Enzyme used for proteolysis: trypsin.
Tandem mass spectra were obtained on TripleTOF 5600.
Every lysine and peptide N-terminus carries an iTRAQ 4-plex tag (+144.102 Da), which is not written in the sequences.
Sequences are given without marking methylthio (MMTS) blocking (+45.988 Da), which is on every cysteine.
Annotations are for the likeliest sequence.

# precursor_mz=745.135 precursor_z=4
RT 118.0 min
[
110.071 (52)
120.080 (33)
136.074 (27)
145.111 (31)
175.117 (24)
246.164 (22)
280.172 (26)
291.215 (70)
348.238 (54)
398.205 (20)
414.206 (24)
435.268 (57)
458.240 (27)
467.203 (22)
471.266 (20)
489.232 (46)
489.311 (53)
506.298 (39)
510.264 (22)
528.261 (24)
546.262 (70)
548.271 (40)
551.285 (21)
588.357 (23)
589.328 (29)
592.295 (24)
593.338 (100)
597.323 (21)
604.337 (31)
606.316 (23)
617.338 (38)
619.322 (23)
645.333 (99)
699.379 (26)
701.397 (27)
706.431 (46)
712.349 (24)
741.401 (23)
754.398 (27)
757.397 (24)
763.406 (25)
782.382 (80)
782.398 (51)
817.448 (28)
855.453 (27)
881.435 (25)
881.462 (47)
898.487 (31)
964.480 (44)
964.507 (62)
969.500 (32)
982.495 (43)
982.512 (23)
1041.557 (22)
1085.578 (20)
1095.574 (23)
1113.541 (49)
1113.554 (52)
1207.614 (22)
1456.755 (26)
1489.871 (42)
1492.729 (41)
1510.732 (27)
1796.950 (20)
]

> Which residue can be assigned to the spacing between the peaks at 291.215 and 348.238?
Measured gap 57.023 versus residue mass 57.021: a match to glycine (G).

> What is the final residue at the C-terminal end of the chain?
Lysine, symbol K.

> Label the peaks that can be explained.
291.215 -> y1, 348.238 -> y2, 435.268 -> y3, 506.298 -> y4, 593.338 -> y5, 706.431 -> y6, 1207.614 -> y11, 546.262 -> b5, 645.333 -> b6, 782.398 -> b7, 881.462 -> b8, 982.512 -> b9, 1113.554 -> b10, 712.349 -> b13²⁺, 1510.732 -> b14, 817.448 -> y7-NH3, 528.261 -> b5-H2O, 964.507 -> b9-H2O, 548.271 -> b10-H2O²⁺, 1492.729 -> b14-H2O, 617.338 -> a6, 754.398 -> a7, 398.205 -> int. PVNS, 110.071 -> Imm-H, 120.080 -> Imm-F

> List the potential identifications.
AASDGVHVTMPVNSLFGSDNQLSASGK
Conf.: firm, 99%

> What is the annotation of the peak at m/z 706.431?
Identity of m/z 706.431: y6 - the last 6 residues (LSASGK), charge 1+.

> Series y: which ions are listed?
y1, y2, y3, y4, y5, y6 and y11.

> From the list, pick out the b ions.
b5, b6, b7, b8, b9, b10, b13 and b14.